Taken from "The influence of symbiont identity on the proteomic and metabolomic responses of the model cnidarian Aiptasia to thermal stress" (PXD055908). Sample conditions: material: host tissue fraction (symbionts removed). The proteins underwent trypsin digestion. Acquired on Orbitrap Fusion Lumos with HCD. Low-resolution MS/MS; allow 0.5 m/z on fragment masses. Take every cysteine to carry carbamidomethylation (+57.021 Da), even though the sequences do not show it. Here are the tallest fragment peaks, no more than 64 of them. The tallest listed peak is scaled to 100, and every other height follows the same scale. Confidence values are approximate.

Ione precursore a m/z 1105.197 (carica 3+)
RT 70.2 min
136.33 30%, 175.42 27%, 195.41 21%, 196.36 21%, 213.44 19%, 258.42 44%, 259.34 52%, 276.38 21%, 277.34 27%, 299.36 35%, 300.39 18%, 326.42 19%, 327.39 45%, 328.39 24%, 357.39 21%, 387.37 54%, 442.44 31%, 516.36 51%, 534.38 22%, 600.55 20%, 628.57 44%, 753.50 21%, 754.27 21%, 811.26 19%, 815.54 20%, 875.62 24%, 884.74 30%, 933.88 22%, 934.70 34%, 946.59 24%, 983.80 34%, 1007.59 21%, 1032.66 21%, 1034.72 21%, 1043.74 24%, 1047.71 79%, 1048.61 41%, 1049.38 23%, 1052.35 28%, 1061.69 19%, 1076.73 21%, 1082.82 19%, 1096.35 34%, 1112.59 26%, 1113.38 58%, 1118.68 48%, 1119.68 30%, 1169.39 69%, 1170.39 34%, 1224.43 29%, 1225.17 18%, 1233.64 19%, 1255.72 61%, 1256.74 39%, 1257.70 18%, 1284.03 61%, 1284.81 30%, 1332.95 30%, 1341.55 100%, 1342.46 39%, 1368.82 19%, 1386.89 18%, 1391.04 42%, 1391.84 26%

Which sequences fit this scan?
EM[+15.9949]QEVDTQLEEVVFDHLHATAFQGTPLGR (99%)

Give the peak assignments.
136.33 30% n/a, 175.42 27% y1, 195.41 21% n/a, 196.36 21% n/a, 213.44 19% n/a, 258.42 44% n/a, 259.34 52% n/a, 276.38 21% n/a, 277.34 27% b2, 299.36 35% n/a, 300.39 18% n/a, 326.42 19% n/a, 327.39 45% y3-H2O, 328.39 24% n/a, 357.39 21% n/a, 387.37 54% n/a, 442.44 31% y4, 516.36 51% b4-H2O, 534.38 22% b4, 600.55 20% y6, 628.57 44% y12++, 753.50 21% y14++, 754.27 21% n/a, 811.26 19% y15++, 815.54 20% n/a, 875.62 24% y8, 884.74 30% y16++, 933.88 22% y17++, 934.70 34% n/a, 946.59 24% y9, 983.80 34% y18++, 1007.59 21% n/a, 1032.66 21% n/a, 1034.72 21% n/a, 1043.74 24% n/a, 1047.71 79% y10, 1048.61 41% y10 isotope, 1049.38 23% n/a, 1052.35 28% n/a, 1061.69 19% n/a, 1076.73 21% n/a, 1082.82 19% n/a, 1096.35 34% n/a, 1112.59 26% y20++, 1113.38 58% n/a, 1118.68 48% y11, 1119.68 30% y11 isotope, 1169.39 69% y21++, 1170.39 34% n/a, 1224.43 29% y22-H2O++, 1225.17 18% n/a, 1233.64 19% n/a, 1255.72 61% y12, 1256.74 39% y12 isotope, 1257.70 18% n/a, 1284.03 61% y23++, 1284.81 30% n/a, 1332.95 30% n/a, 1341.55 100% y24++, 1342.46 39% n/a, 1368.82 19% y13, 1386.89 18% n/a, 1391.04 42% y25++, 1391.84 26% n/a